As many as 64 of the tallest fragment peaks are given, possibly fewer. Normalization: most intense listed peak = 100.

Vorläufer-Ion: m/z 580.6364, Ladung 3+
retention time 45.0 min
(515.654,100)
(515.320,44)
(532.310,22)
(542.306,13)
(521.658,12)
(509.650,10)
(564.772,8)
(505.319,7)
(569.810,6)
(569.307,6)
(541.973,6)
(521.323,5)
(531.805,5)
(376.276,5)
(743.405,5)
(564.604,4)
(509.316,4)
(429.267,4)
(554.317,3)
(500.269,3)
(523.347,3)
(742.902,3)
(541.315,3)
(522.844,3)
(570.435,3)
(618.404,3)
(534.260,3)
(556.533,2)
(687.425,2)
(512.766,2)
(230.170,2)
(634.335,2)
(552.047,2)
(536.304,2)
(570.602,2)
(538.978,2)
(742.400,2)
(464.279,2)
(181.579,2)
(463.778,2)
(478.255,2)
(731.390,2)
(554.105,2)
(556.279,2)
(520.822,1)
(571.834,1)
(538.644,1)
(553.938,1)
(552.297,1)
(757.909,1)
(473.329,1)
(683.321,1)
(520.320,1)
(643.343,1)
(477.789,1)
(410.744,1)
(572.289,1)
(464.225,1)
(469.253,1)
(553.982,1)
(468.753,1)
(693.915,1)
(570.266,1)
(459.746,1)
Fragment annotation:
- whole tag, 230.170
- y1, 376.276
- b4-H3PO4^2+, 429.267
- b4-H2O^2+, 469.253
- b4^2+, 478.255
- b3-H3PO4, 500.269
- y2, 505.319
- b5-H3PO4^2+, 512.766
- y5-H3PO4^2+, 522.844
- y5-H3PO4^2+ isotope, 523.347
- b6-H3PO4^2+, 569.307
- b6-H3PO4^2+ isotope, 569.810
- y5^2+, 571.834
- y3, 618.404
- y4-H3PO4, 687.425
Candidate sequences: {"(+229.16)-S(+79.97)NSK(+229.16)S(+79.97)IEK(+229.16)": "55%", "(+229.16)-SNS(+79.97)K(+229.16)S(+79.97)IEK(+229.16)": "35%"}
These differ only in where the modification sits.
Protein match: Coronin (PF3D7_1251200, Q8I4S2); Taxon: Plasmodium falciparum

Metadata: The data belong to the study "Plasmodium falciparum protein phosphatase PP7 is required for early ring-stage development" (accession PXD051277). The sample material stems from Plasmodium falciparum 3D7. The sample: strain: 3D7 DiCre PP7-HA:loxP; material: schizonts (saponin-lysed parasite pellet); medium: RPMI 1640 with Albumax II in human erythrocytes; extract: SMOAC phosphopeptide enrichment, basic reversed-phase fractionation; tmt channels: vehicle (DMSO) vs rapamycin-induced PP7 disruption, 5 each; fraction: fraction 4. The peptides result from digestion with trypsin. Peptides were fragmented with CID and the spectra were recorded on Orbitrap Eclipse.